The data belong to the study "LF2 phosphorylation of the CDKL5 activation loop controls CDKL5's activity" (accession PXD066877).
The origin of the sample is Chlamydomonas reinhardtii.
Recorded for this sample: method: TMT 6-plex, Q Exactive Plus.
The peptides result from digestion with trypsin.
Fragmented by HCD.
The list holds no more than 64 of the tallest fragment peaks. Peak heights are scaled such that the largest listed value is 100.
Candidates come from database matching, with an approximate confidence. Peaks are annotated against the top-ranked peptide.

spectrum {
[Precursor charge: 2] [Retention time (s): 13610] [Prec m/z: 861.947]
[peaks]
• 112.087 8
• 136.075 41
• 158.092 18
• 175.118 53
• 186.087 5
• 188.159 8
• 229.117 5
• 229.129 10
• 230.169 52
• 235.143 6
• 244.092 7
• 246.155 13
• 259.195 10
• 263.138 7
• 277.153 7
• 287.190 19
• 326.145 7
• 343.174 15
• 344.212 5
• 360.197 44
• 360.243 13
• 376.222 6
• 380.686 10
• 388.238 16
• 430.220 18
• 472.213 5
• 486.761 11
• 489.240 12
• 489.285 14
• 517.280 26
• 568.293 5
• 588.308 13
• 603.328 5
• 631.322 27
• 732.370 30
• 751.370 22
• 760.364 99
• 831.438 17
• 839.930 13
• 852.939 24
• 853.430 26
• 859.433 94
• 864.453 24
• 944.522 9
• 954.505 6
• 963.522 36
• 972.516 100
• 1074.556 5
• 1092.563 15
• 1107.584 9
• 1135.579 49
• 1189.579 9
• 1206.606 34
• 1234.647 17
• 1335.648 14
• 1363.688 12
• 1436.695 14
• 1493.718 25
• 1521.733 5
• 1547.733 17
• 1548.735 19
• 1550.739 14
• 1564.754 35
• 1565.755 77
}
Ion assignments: y1 +R 175.118 | y2 +A 246.155 | y3 +N 360.197 | y4 +E 489.240 | y5 +V 588.308 | y6 +Y 751.370 | y7 +L 864.453 | y8 +V 963.522 | y9 +E 1092.563 | y10 +N 1206.606 | y11 +E 1335.648 | y12 +T 1436.695 | b1 +(+229.16)-G 287.190 | b2 +T 388.238 | b3 +E 517.280 | b4 +N 631.322 | b5 +E 760.364 | b6 +V 859.433 | b7 +L 972.516 | b8 +Y 1135.579 | b9 +V 1234.647 | b10 +E 1363.688 | y1-NH3 158.092 | y2-NH3 229.129 | y3-NH3 343.174 | y4-NH3 472.213 | y9-H2O 1074.556 | y10-NH3 1189.579 | b7-H2O 954.505 | a1 259.195 | a2 360.243 | a3 489.285 | a4 603.328 | a5 732.370 | a6 831.438 | a7 944.522 | a8 1107.584 | parent-H2O^2+ 852.939 | parent-NH3^2+ 853.430 | NA internal 186.087 | EV internal 229.117 | YV-CO internal 235.143 | EN internal 244.092 | YV internal 263.138 | LY internal 277.153 | VLY internal 376.222 | Imm-R-NH3 112.087 | Imm-Y 136.075 | cleaved tag 230.169
Proposed peptide: (+229.16)-GTENEVLYVENAR (prob. 0.99)
PTMs: a TMT 6/10/11-plex tag on the N-terminus; Chemical formula: C71[13C]4H120N19[15N]O26; Monoisotopic mass: 1721.8787 Da; Matched intensity: 81%; Bonds covered: 12 of 12; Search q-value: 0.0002; Measured neutral mass: 1721.879 Da